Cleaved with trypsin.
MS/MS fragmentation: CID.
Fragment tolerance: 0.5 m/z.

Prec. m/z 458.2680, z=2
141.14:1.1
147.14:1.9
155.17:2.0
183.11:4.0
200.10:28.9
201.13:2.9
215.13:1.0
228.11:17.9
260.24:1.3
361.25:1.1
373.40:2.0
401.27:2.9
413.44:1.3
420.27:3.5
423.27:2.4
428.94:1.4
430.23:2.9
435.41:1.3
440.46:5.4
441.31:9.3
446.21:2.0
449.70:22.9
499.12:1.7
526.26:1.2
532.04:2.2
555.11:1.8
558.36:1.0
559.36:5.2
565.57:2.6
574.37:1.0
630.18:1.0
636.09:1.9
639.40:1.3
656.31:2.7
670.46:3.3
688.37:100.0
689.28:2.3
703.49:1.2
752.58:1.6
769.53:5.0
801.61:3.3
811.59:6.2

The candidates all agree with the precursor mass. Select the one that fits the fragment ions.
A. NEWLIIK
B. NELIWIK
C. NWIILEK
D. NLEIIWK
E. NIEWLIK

NIEWLIK (E). Count of matched b and y ions: 8 for A, 8 for B, 4 for C, 8 for D and 10 for E.

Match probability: 0.99
Assigned peaks: y5 = 688.37, a2 = 200.10, b2 = 228.11, y4 = 559.36, b6 = 769.53, y5-H2O = 670.46, y6 = 801.61, y6++ = 401.27, b5 = 656.31, y5 isotope = 689.28, y3 = 373.40, y1 = 147.14, y2 = 260.24